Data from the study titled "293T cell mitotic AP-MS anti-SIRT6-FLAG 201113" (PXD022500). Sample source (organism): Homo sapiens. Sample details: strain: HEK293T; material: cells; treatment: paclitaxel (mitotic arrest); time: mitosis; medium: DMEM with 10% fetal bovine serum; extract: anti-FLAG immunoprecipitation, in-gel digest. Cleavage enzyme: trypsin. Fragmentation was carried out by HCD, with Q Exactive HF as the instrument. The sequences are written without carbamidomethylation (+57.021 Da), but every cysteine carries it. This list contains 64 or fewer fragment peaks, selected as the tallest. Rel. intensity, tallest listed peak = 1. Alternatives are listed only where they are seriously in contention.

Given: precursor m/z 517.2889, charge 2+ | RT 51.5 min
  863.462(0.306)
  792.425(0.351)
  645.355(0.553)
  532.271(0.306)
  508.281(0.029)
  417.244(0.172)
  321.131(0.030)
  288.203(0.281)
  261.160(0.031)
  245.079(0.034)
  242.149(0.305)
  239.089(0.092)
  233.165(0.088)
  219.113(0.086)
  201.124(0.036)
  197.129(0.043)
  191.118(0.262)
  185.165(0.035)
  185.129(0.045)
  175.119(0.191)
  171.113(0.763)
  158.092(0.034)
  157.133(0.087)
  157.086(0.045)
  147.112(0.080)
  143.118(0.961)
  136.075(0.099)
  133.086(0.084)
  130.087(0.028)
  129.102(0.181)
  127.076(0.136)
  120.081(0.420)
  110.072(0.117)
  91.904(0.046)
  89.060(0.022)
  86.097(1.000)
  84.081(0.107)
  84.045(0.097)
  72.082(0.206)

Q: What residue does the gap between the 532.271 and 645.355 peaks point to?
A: With a residue mass of 113.084, leucine or isoleucine (L/I) matches the gap of 113.084.

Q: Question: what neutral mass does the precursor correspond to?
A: Subtract 1.00728 from the m/z and multiply the result by 2: 1032.563 Da.

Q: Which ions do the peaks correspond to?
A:
175.119 → y1
288.203 → y2
417.244 → y3
532.271 → y4
645.355 → y5
792.425 → y6
863.462 → y7
171.113 → b2
242.149 → b3
158.092 → y1-NH3
143.118 → a2
508.281 → precursor-H2O++
157.133 → internal-LA-CO
185.129 → internal-LA
191.118 → internal-AF-CO
219.113 → internal-AF
233.165 → internal-FL-CO
245.079 → internal-DE
261.160 → internal-FL
84.045 → imm(E-H2O)
86.097 → imm(L/I)
120.081 → imm(F)

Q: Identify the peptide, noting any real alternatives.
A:
1. GLAFLDELR - 0.99

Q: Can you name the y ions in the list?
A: y1, y2, y3, y4, y5, y6 and y7.

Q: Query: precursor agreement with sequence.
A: The m/z calculates to 517.2875, so the error is +2.8 ppm.

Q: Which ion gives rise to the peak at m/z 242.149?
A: m/z 242.149 corresponds to b3, i.e. the first 3 residues (GLA), charge 1+.

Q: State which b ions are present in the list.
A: b2 and b3.